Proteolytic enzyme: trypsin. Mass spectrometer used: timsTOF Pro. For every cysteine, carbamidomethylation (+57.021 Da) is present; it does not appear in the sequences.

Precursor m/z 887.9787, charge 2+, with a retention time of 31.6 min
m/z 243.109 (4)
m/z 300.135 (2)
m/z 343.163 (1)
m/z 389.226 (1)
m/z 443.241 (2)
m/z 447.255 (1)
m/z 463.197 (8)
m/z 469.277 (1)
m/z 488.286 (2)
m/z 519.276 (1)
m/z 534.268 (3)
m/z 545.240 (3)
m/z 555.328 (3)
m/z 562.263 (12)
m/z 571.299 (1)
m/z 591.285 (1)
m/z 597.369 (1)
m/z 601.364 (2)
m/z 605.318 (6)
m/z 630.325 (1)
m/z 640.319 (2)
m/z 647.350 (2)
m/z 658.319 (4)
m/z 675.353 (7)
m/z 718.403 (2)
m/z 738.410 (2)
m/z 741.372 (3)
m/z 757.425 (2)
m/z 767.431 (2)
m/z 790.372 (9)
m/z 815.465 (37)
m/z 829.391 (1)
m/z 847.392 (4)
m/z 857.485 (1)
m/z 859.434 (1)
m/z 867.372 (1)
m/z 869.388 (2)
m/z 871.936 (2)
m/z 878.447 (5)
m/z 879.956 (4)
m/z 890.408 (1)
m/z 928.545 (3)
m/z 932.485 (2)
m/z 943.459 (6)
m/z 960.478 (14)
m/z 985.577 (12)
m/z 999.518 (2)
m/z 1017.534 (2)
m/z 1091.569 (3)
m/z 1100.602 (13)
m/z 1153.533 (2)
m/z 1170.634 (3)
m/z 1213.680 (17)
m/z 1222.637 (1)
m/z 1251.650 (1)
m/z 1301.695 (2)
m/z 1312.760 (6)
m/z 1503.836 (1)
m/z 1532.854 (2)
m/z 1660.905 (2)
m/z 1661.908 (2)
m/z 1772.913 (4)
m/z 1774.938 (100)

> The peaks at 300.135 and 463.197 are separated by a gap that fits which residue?
Measured gap 163.062 versus residue mass 163.063: a match to tyrosine (Y).

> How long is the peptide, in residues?
The peptide has 17 residues.

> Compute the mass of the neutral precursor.
With 1.00728 as the proton mass, (m/z − 1.00728) × 2 = 1773.943 Da.

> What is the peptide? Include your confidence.
NQGYVLDGLPISATQAK - almost certain

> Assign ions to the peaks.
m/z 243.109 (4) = b2+
m/z 300.135 (2) = b3+
m/z 343.163 (1) = none
m/z 389.226 (1) = none
m/z 443.241 (2) = none
m/z 447.255 (1) = y4+
m/z 463.197 (8) = b4+
m/z 469.277 (1) = none
m/z 488.286 (2) = none
m/z 519.276 (1) = none
m/z 534.268 (3) = a5+
m/z 545.240 (3) = b5-NH3+
m/z 555.328 (3) = none
m/z 562.263 (12) = b5+
m/z 571.299 (1) = none
m/z 591.285 (1) = none
m/z 597.369 (1) = none
m/z 601.364 (2) = none
m/z 605.318 (6) = y6+
m/z 630.325 (1) = none
m/z 640.319 (2) = none
m/z 647.350 (2) = a6+
m/z 658.319 (4) = b6-NH3+
m/z 675.353 (7) = b6+
m/z 718.403 (2) = y7+
m/z 738.410 (2) = y14++
m/z 741.372 (3) = none
m/z 757.425 (2) = none
m/z 767.431 (2) = none
m/z 790.372 (9) = b7+
m/z 815.465 (37) = y8+
m/z 829.391 (1) = b8-H2O+
m/z 847.392 (4) = b8+
m/z 857.485 (1) = none
m/z 859.434 (1) = none
m/z 867.372 (1) = none
m/z 869.388 (2) = none
m/z 871.936 (2) = none
m/z 878.447 (5) = none
m/z 879.956 (4) = none
m/z 890.408 (1) = none
m/z 928.545 (3) = y9+
m/z 932.485 (2) = a9+
m/z 943.459 (6) = b9-NH3+
m/z 960.478 (14) = b9+
m/z 985.577 (12) = y10+
m/z 999.518 (2) = none
m/z 1017.534 (2) = none
m/z 1091.569 (3) = none
m/z 1100.602 (13) = y11+
m/z 1153.533 (2) = none
m/z 1170.634 (3) = b11+
m/z 1213.680 (17) = y12+
m/z 1222.637 (1) = none
m/z 1251.650 (1) = none
m/z 1301.695 (2) = none
m/z 1312.760 (6) = y13+
m/z 1503.836 (1) = none
m/z 1532.854 (2) = y15+
m/z 1660.905 (2) = y16+
m/z 1661.908 (2) = y16+ isotope
m/z 1772.913 (4) = none
m/z 1774.938 (100) = prec+

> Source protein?
Adenylate kinase (L917_05616, W2LI07), residues 466 to 482; number of other genes with the same peptide: 2.

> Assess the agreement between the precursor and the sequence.
m/z calculated: 887.9703. Resulting error: +9.4 ppm.

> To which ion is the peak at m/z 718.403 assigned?
m/z 718.403 is due to y7+, that is, the last 7 residues (ISATQAK), charge 1+.

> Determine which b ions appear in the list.
b2, b3, b4, b5, b6, b7, b8, b9 and b11.